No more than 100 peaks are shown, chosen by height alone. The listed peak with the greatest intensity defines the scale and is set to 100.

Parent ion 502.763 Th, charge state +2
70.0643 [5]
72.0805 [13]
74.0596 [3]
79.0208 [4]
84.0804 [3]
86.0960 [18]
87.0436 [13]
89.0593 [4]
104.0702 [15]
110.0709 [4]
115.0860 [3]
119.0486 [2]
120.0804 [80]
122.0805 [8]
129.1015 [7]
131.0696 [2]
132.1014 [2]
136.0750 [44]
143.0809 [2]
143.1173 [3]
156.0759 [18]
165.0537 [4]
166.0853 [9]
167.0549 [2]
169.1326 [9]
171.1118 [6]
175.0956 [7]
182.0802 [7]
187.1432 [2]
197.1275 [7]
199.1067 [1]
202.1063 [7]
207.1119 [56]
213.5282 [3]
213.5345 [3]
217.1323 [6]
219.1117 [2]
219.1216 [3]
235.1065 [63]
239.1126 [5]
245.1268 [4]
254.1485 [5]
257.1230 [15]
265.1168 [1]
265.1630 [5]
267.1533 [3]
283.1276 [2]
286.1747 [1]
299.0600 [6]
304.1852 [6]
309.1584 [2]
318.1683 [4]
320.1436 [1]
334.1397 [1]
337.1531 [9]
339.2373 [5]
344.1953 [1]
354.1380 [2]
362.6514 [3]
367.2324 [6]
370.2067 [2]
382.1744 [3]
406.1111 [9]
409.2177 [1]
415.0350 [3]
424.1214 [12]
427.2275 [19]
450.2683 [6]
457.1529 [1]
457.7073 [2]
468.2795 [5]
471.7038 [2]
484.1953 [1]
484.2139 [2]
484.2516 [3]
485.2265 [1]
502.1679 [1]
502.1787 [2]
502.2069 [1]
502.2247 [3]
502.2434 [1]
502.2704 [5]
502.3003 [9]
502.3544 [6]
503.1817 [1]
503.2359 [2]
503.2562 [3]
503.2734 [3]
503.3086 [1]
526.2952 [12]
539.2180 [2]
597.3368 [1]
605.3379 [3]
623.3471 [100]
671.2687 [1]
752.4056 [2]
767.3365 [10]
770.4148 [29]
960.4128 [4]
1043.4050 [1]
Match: YAFPVGLTH (firm)
Mods: none; Chemical formula: C49H69N11O12; Monoisotopic mass: 1003.5127 Da; Bonds covered: 7 of 8; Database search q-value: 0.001; Neutral mass: 1003.511 Da; Order taken from the database: Y1-A2
Peak assignments:
623.3471: y6
120.0804: Imm-F
235.1065: b2
207.1119: a2
136.0750: Imm-Y
770.4148: y7
427.2275: y4
86.0960: Imm-L/I
156.0759: y1
257.1230: y2
72.0805: Imm-V
526.2952: y5
169.1326: int PV-CO
197.1275: int PV
171.1118: int GL
217.1323: int FP-CO
367.2324: int PVGL
70.0643: Imm-P
468.2795: int PVGLT
254.1485: int PVG
239.1126: y2-H2O
110.0709: Imm-H
245.1268: int FP
605.3379: y6-H2O
143.1173: int GL-CO
74.0596: Imm-T
382.1744: b3
752.4056: y7-H2O
370.2067: y3
219.1117: int AF
409.2177: y4-H2O
344.1953: int FPV

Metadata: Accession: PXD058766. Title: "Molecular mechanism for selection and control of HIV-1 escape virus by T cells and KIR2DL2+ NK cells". Species listed for the study: Homo sapiens and Human immunodeficiency virus 1. HLA class I-peptide complexes immunoprecipitated with W6/32 from infected cells, acid-eluted, RP-HPLC pre-fractionated into odd/even pools; nanoLC C18 60 min gradient, Q Exactive HF-X DDA, HCD. The sample: strain: CD4.221-C*12:02; material: B lymphoblastoid cells; treatment: HIV-1 NL4-3 infection; genotype: virus wild type; time: 3 days post infection; extract: HLA class I peptides (W6/32 immunoprecipitation); fraction: odd fraction pool. The experiment did not involve protease digestion of the sample.